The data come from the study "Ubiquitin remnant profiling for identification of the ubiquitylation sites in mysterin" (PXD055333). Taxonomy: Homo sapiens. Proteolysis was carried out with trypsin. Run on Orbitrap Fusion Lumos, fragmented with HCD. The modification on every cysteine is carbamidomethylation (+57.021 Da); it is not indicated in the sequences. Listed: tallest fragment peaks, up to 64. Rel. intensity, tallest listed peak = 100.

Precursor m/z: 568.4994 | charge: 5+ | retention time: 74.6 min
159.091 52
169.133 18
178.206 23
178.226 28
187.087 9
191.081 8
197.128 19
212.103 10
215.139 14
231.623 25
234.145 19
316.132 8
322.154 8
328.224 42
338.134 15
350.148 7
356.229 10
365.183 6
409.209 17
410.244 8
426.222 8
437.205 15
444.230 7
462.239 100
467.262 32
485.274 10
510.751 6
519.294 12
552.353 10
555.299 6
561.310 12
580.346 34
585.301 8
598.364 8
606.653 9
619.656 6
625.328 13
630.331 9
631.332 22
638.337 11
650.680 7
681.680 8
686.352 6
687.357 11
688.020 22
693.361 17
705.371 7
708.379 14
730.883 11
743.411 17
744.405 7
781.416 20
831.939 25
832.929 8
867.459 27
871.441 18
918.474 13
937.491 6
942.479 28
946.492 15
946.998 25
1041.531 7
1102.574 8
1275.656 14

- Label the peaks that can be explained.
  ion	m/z
imm(W)	159.091
int(VP-CO)	169.133
int(VP)	197.128
a2	215.139
y4^2	231.623
y2	234.145
int(PMS)	316.132
int(YW-CO)	322.154
int(YW)	350.148
int(LK(+114.04))	356.229
y3	365.183
y4-H2O	444.230
y4	462.239
b3-H2O	467.262
b3	485.274
int(K(+114.04)IY)	519.294
y5	561.310
b4-H2O	580.346
b4	598.364
b10-H2O^2	630.331
y18^3	631.332
y11^2	638.337
y19^3	693.361
int(K(+114.04)IYW)	705.371
y6	708.379
y13^2	730.883
b5-H2O	743.411
b5-NH3	744.405
y14^2	781.416
y15^2	831.939
y16^2	867.459
y7	871.441
y18-H2O^2	937.491
y8	942.479
y18^2	946.492
y18^2 M+1	946.998
y11	1275.656

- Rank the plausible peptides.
  ELK(+114.04)IYWGTATTGKPHVAYFVPMSK
Posterior probability: 0.99

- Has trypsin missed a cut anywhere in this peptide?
  None.